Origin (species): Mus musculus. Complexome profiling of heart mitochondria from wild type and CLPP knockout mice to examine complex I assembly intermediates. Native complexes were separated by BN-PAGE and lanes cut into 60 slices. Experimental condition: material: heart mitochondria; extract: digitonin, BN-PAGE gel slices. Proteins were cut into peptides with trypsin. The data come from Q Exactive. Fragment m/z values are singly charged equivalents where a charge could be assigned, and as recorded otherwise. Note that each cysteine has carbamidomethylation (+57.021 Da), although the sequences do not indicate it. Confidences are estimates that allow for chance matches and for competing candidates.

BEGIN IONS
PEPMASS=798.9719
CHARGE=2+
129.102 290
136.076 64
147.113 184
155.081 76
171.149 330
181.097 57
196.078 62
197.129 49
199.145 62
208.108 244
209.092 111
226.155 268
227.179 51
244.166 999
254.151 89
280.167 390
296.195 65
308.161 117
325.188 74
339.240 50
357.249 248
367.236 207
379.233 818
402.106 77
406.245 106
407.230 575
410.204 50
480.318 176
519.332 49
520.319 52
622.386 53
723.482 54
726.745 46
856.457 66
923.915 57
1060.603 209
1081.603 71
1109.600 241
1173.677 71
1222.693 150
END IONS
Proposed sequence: QPVVIYSSPGVILPK
How sure: 99%
Chemical formula: C76H125N17O20
Monoisotopic mass: 1595.9287 Da
Mass error: +0.4 ppm
Cleavages seen: 7 of 14
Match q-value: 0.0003
From protein: Carnitine O-acetyltransferase (Crat, P47934)
Location: 112-126
Observed mass: 1595.929 Da
Order not shown by the fragments: Q1-V3, Y6-S8, P9-I12
Labelled peaks: 244.166 y(2) | 407.230 b(4)-NH3 | 171.149 int(VV-CO) | 129.102 y(1)-H2O | 226.155 y(2)-H2O | 357.249 y(3) | 208.108 b(2)-H2O | 1109.600 b(11)-H2O | 1060.603 y(10) | 367.236 int(PGVI) | 147.113 y(1) | 480.318 int(PGVIL) | 308.161 b(3)-NH3 | 209.092 b(2)-NH3 | 406.245 b(4)-H2O | 254.151 int(PGV) | 155.081 int(PG) | 325.188 b(3) | 1173.677 y(11) | 856.457 b(8)-H2O | 296.195 int(PVV) | 136.076 Imm-Y | 199.145 int(VV) | 723.482 y(7) | 339.240 y(3)-H2O | 197.129 int(PV) | 519.332 b(5)-H2O